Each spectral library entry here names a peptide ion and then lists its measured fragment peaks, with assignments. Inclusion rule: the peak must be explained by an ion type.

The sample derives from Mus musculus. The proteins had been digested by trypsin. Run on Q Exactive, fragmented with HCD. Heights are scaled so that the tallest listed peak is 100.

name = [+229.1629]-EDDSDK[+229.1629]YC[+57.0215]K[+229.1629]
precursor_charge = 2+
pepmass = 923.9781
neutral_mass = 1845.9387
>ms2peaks
(230.170; 100) [cleaved tag]
(331.218; 14) [a1]
(359.213; 15) [b1]
(376.276; 17) [y1]
(474.240; 35) [b2]
(528.818; 45) [y4 2+]
(536.307; 16) [y2]
(574.796; 2) [b6 2+]
(589.267; 50) [b3]
(629.847; 37) [y6 2+]
(676.298; 5) [b4]
(687.362; 15) [y7 2+]
(699.371; 15) [y3]
(744.871; 2) [y8 2+]
(791.326; 37) [b5]
(914.970; 11) [precursor-H2O 2+]
(915.472; 15) [precursor-NH3 2+]
(1056.628; 23) [y4]
(1148.585; 5) [b6]
(1258.684; 14) [y6]
(1311.648; 4) [b7]
(1373.714; 5) [y7]
Posterior probability: 0.99